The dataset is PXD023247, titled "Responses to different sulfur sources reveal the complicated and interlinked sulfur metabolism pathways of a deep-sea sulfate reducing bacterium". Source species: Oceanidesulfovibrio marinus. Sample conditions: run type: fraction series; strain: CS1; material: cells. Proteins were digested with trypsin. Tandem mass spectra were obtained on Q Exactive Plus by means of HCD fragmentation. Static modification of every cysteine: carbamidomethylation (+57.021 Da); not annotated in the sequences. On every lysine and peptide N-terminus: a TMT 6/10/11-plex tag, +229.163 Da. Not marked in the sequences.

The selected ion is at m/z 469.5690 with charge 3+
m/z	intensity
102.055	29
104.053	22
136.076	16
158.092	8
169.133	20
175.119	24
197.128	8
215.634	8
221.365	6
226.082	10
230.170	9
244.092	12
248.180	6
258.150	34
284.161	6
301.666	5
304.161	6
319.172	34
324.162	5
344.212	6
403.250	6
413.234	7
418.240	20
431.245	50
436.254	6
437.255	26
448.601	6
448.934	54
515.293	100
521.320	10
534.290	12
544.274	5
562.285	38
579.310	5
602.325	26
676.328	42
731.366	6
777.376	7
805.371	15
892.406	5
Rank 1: GGSMNESPVSGR - very strong, 99%
Elemental formula: C53[13C]4H96N17[15N]O21S | Calculated mass: 1405.6823 Da | Error: +2.1 ppm | Cleavages seen: 9 of 11 | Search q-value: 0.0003
Ions assigned:
- y1 +R, 175.119
- y3 +SG, 319.172
- y4 +V, 418.240
- y5 +P, 515.293
- y5 2+, 258.150
- y6 +S, 602.325
- y6 2+, 301.666
- y7 +E, 731.366
- b2 +GG, 344.212
- b3 +S, 431.245
- b4 +M, 562.285
- b5 +N, 676.328
- b6 +E, 805.371
- b7 +S, 892.406
- y1-NH3, 158.092
- b3-H2O, 413.234
- b4-H2O, 544.274
- a3, 403.250
- a4, 534.290
- a6, 777.376
- int. PV-CO, 169.133
- int. PV, 197.128
- int. NE-H2O, 226.082
- int. NE, 244.092
- int. SPV, 284.161
- immonium E, 102.055
- immonium M, 104.053
- whole tag, 230.170